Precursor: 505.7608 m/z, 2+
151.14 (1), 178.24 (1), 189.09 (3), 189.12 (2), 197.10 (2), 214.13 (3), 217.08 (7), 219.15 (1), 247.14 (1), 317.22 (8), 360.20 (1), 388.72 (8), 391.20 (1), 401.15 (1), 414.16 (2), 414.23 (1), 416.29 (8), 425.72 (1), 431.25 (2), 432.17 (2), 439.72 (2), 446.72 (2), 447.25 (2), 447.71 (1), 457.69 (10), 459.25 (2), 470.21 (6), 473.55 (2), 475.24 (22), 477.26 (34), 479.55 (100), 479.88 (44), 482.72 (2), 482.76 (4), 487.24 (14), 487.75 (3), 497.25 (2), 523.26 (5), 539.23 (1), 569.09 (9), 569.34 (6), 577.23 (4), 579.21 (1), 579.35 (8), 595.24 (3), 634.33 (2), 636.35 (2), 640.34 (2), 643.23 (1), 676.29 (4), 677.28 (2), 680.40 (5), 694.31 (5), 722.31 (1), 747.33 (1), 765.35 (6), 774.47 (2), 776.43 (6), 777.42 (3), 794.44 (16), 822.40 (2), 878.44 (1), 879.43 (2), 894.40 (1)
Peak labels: 189.12 y2 +GL, 317.22 y3 +K, 416.29 y4 +V, 579.35 y5 +Y, 680.40 y6 +T, 794.44 y7 +N, 217.08 b2 +SE, 432.17 b4 +NT, 595.24 b5 +Y, 694.31 b6 +V, 822.40 b7 +K, 879.43 b8 +G, 776.43 y7-H2O, 388.72 y7-H2O++, 414.16 b4-H2O, 577.23 b5-H2O, 676.29 b6-H2O, 677.28 b6-NH3, 189.09 a2, 497.25 parent-NH3++
Best match: SENTYVKGL
Conf.: 99%
Not ruled out: none
Monoisotopic mass: 1009.5080 Da; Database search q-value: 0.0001; Protein match: Integrin alpha-M (ITGAM, P11215); Precursor neutral mass: 1009.507 Da

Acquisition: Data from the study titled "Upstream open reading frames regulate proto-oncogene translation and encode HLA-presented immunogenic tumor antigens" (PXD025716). Material from Homo sapiens was analysed. Sample details: material: CD34-enriched hematopoietic progenitor cells from mobilized blood; clinical group: benign (no hematological malignancy); extract: HLA class I peptides (W6/32 immunoaffinity); method: nano-LC-MS/MS, Orbitrap Fusion Lumos, CID, positive. Prep note: protease digestion skipped. The technique used to fragment the peptides was CID.